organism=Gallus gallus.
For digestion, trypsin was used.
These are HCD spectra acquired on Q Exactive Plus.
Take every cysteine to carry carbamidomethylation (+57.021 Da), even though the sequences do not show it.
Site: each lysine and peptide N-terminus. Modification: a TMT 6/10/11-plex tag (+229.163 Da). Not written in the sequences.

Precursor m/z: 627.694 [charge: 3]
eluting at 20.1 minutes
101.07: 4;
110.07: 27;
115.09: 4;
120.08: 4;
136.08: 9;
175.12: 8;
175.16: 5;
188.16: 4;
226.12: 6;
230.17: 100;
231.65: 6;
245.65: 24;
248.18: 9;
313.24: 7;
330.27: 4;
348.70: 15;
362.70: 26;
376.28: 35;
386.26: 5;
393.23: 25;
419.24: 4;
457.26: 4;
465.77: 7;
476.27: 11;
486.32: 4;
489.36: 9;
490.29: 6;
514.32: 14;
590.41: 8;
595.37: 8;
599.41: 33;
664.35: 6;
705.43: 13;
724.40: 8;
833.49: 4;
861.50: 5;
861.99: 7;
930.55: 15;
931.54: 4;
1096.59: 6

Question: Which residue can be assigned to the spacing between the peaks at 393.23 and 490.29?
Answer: Observed difference: 97.06. Matching residue: proline (P). Residue mass: 97.05.

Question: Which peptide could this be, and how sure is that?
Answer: YPPHLNPQDTLK
Reliability: confident

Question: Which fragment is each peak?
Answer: [(376.28, "y1 +K"), (489.36, "y2 +L"), (590.41, "y3 +T"), (705.43, "y4 +D"), (833.49, "y5 +Q"), (930.55, "y6 +P"), (465.77, "y6^2"), (393.23, "b1 +Y"), (490.29, "b2 +P"), (724.40, "b4 +PH"), (362.70, "b4^2"), (419.24, "b5^2 +L"), (476.27, "b6^2 +N"), (457.26, "y6-NH3^2"), (226.12, "int PQ"), (101.07, "Imm-Q"), (110.07, "Imm-H"), (136.08, "Imm-Y"), (230.17, "intact tag")]

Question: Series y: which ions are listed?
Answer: y1, y2, y3, y4, y5 and y6.

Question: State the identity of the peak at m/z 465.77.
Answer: m/z 465.77: y6^2, the last 6 residues (PQDTLK), charge 2+.

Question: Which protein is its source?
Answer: Nuclear factor 1 B-type (NFIB, P17924), residues 388 to 399.